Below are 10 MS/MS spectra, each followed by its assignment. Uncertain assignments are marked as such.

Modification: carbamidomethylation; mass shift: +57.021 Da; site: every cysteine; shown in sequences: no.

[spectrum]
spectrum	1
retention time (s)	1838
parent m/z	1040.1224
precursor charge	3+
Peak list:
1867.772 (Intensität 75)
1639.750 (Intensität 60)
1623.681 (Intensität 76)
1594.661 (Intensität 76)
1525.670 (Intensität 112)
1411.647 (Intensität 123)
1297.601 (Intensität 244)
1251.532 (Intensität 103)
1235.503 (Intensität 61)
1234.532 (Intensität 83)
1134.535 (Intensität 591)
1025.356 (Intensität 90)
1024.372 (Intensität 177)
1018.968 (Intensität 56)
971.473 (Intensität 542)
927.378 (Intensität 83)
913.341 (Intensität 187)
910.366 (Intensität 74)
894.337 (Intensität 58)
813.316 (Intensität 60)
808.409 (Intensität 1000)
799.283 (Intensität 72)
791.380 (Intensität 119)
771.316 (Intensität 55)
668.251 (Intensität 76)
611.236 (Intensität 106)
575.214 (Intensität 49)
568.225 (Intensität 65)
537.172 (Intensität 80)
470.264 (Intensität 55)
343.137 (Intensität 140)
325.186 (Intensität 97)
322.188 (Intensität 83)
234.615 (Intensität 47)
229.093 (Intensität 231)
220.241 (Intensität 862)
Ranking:
#1 NNNMHGMNQPINNNNNYYYPNQFFR	99%
Fragment matches: y2 322.188, y6 808.409, y7 971.473, y8 1134.535, y9 1297.601, y10 1411.647, y11 1525.670, b2 229.093, b3 343.137, b5 611.236, b6 668.251, b8 913.341, b11 1251.532, y6-17 791.380, b9-17 1024.372, internal-PIN 325.186

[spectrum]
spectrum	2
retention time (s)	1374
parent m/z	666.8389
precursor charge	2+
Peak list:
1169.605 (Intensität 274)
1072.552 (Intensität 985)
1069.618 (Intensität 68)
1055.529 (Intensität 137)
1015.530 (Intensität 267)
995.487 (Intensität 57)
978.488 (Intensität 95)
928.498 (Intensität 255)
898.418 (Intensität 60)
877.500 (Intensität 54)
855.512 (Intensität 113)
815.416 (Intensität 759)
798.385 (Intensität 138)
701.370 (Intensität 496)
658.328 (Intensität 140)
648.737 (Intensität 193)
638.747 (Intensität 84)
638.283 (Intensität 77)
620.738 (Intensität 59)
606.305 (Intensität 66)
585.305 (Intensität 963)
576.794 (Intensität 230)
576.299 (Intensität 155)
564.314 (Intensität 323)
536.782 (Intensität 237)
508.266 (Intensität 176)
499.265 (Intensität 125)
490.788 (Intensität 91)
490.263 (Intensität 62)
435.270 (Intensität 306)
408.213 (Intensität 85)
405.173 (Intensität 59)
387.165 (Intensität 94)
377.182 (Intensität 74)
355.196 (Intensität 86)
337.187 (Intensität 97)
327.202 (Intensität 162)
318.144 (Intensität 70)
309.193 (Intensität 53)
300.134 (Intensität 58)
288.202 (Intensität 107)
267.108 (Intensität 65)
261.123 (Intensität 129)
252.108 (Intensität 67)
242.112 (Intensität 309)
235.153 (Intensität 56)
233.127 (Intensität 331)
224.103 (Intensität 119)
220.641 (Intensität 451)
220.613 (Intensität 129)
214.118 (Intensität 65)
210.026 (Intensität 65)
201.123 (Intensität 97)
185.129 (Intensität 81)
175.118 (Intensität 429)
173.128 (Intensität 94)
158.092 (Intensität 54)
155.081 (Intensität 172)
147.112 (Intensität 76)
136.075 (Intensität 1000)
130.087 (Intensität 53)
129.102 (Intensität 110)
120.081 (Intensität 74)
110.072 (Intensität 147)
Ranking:
#1 YPGSINHEFLR	99%
Fragment matches: y1 175.118, y2 288.202, y3 435.270, y4 564.314, y5 701.370, y6 815.416, y6^2 408.213, y7 928.498, y8 1015.530, y8^2 508.266, y9 1072.552, y9^2 536.782, y10 1169.605, y10^2 585.305, b2 261.123, b3 318.144, b4 405.173, y1-17 158.092, y6-17 798.385, y8-18^2 499.265, y9-17 1055.529, y10-18^2 576.299, y10-17^2 576.794, b3-18 300.134, b4-18 387.165, a2 233.127, a4 377.182, precursor-17^2 658.328, internal-PG 155.081, internal-SI-28 173.128, internal-SI 201.123, internal-PGS-18 224.103, internal-PGS 242.112, internal-NH 252.108, internal-HE 267.108, internal-PGSI 355.196, imm H 110.072, imm F 120.081, imm Y 136.075

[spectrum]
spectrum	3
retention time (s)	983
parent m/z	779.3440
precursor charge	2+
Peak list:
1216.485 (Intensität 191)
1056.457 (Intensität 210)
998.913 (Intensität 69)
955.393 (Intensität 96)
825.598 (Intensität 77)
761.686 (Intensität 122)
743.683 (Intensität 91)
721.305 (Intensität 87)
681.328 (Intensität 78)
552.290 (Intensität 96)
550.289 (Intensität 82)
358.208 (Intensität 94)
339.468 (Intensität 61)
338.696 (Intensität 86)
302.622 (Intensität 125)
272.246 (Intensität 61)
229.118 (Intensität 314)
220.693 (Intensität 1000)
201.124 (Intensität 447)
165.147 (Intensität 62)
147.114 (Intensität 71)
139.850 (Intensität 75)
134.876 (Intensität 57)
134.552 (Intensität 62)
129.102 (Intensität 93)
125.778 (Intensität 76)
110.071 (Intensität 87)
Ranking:
#1 DIICTNCEGHGGPK	99%
Fragment matches: y1 147.114, y4 358.208, y6 552.290, y7 681.328, y9 955.393, y10 1056.457, y11 1216.485, b2 229.118, y1-18 129.102, a2 201.124, imm H 110.071

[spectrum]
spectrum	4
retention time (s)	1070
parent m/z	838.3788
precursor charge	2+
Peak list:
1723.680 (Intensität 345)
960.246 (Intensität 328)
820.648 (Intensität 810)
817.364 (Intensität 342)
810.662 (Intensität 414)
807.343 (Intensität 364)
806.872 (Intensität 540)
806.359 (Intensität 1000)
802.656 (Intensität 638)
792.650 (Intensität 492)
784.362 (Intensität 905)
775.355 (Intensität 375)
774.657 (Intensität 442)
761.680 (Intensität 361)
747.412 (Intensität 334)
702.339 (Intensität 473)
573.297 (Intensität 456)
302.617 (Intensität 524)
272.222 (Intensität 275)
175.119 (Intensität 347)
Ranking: unidentified

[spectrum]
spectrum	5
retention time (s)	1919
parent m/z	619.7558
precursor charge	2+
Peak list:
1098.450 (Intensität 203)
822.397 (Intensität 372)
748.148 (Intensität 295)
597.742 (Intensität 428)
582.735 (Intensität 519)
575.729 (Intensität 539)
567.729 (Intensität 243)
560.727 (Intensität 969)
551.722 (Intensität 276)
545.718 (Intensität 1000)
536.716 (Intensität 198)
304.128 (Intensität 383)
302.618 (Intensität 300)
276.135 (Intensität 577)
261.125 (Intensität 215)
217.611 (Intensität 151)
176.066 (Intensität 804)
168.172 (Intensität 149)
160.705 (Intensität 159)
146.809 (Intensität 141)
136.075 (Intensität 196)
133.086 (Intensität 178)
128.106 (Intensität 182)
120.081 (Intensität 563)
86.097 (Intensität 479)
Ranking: unassigned

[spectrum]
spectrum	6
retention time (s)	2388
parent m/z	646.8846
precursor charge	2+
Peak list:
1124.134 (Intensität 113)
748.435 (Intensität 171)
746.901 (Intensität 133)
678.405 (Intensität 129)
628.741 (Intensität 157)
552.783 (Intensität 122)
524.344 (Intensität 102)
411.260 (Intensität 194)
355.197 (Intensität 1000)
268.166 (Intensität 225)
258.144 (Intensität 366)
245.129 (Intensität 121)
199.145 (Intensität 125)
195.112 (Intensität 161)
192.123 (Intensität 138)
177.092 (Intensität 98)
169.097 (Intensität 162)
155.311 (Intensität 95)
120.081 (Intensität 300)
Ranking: not identified

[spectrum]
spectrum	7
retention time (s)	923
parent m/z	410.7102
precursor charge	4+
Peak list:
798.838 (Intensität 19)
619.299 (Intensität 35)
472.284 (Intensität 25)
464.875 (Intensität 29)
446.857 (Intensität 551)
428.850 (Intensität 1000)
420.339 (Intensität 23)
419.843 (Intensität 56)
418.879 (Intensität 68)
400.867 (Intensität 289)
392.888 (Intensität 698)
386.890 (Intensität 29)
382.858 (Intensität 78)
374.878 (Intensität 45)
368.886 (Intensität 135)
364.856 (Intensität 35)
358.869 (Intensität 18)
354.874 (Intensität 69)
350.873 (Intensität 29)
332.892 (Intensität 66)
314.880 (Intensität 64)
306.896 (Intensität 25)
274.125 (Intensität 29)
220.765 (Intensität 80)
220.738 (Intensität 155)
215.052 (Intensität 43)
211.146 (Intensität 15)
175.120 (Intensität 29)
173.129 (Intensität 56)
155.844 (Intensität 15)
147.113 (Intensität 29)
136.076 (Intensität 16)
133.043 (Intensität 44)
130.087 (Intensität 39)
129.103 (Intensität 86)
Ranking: not identified

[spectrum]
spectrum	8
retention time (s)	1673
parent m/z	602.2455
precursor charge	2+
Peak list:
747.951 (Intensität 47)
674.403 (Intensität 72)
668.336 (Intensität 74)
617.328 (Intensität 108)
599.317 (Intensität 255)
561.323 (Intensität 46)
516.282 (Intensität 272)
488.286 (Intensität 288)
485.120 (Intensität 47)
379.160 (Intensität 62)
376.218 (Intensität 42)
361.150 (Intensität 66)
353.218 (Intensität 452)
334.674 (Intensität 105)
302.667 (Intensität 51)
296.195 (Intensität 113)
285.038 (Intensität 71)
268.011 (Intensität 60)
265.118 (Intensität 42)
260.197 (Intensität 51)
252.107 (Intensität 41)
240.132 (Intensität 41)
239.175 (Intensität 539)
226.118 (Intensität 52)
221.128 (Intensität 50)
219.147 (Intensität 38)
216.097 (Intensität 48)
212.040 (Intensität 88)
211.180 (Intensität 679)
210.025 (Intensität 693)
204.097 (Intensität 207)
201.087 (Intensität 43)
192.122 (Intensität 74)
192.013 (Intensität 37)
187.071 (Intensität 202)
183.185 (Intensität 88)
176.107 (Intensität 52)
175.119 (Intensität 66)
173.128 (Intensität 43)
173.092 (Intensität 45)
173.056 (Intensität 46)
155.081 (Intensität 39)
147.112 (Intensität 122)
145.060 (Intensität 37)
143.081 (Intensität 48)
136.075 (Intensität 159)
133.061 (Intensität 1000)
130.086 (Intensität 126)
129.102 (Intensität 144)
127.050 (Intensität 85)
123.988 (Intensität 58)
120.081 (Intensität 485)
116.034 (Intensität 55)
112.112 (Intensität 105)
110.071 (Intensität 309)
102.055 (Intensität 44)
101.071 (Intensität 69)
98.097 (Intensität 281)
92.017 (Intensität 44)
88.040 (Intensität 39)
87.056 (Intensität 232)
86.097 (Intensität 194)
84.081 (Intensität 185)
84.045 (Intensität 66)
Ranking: unknown

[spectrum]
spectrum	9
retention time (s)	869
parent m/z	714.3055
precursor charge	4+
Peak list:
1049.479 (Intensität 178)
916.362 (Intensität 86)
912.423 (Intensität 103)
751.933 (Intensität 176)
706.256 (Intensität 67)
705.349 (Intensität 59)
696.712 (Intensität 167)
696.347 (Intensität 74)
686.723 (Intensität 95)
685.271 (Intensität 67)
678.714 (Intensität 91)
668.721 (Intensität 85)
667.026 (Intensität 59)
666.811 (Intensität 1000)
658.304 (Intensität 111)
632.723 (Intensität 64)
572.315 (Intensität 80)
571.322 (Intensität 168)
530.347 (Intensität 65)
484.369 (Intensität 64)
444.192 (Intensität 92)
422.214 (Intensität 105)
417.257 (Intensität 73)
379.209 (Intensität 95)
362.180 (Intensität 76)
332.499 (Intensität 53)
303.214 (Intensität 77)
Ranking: unknown

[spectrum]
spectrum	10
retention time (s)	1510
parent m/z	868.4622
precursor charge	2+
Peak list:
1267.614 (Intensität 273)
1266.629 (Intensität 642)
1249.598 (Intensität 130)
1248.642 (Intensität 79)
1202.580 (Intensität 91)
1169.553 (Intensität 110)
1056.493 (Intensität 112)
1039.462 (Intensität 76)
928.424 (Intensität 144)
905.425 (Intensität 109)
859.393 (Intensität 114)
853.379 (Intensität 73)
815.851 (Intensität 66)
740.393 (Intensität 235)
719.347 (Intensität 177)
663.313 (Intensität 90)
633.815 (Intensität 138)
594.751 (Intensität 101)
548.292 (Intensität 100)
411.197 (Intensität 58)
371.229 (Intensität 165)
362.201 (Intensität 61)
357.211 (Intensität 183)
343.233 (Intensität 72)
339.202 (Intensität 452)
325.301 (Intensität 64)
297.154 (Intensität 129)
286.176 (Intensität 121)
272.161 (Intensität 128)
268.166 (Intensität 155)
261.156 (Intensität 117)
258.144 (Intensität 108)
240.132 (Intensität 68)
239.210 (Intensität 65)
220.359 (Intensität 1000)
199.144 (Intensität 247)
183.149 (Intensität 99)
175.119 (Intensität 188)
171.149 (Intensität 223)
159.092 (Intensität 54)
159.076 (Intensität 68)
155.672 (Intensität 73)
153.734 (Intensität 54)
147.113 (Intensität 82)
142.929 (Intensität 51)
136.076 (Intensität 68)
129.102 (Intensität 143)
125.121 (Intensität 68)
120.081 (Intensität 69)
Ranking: no confident match

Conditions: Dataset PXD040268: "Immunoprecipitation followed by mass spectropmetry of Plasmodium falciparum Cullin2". Organism of origin: Plasmodium falciparum 3D7. Sample details: material: asexual blood-stage parasites (saponin-isolated); extract: anti-HA immunoprecipitate. The digestion used trypsin. Spectra from Q Exactive HF, fragmentation method HCD.